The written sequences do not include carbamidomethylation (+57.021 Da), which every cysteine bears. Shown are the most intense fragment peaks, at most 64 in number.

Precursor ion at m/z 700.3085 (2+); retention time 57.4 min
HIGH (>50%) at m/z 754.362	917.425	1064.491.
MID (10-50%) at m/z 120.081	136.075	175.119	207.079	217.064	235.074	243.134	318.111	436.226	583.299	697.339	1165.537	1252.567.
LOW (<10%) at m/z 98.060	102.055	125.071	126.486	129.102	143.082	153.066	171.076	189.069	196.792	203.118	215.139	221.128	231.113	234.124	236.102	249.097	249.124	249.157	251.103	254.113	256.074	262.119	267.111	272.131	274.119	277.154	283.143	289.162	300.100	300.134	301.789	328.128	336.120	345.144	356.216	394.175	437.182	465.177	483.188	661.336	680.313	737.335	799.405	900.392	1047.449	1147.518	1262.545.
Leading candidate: M[Oxidation]STFYGNFFNR (0.99)
Mods: oxidation on M1
Elemental formula: C64H86N16O18S
Monoisotopic mass: 1398.6027 Da
Explained intensity: 83%
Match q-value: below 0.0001
Protein: Protein transport protein SEC24 (SMACR_03493, A0A8S8ZGI0)
Position in protein: 601-611
Neutral mass: 1398.602 Da
Order not shown by the fragments: none
Matched peaks:
| m/z | ion |
|---|---|
| 917.425 | y7 |
| 754.362 | y6 |
| 1064.491 | y8 |
| 235.074 | b2 |
| 1165.537 | y9 |
| 318.111 | b3-H2O |
| 136.075 | immonium Y |
| 120.081 | immonium F |
| 1252.567 | y10 |
| 207.079 | a2 |
| 583.299 | y4 |
| 175.119 | y1 |
| 697.339 | y5 |
| 217.064 | b2-H2O |
| 436.226 | y3 |
| 171.076 | b2-CH4SO |
| 221.128 | internal-TF-CO |
| 336.120 | b3 |
| 465.177 | b4-H2O |
| 737.335 | y6-NH3 |
| 289.162 | y2 |
| 900.392 | y7-NH3 |
| 231.113 | internal-TF-H2O |
| 1147.518 | y9-H2O |
| 680.313 | y5-NH3 |
| 272.131 | y2-NH3 |
| 262.119 | internal-NF |
| 234.124 | internal-NF-CO |
| 249.124 | internal-TF |
| 483.188 | b4 |
| 1047.449 | y8-NH3 |

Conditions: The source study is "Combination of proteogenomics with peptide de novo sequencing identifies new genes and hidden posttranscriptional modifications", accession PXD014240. Species of origin: Sordaria macrospora. Sample details: strain: R19027 (wild type); genotype: wild type; genome: PRJNA391581; material: mycelium; time: 7 days; medium: BMM liquid medium; method: trypsin digestion, pH 8. Protein digestion was performed with trypsin.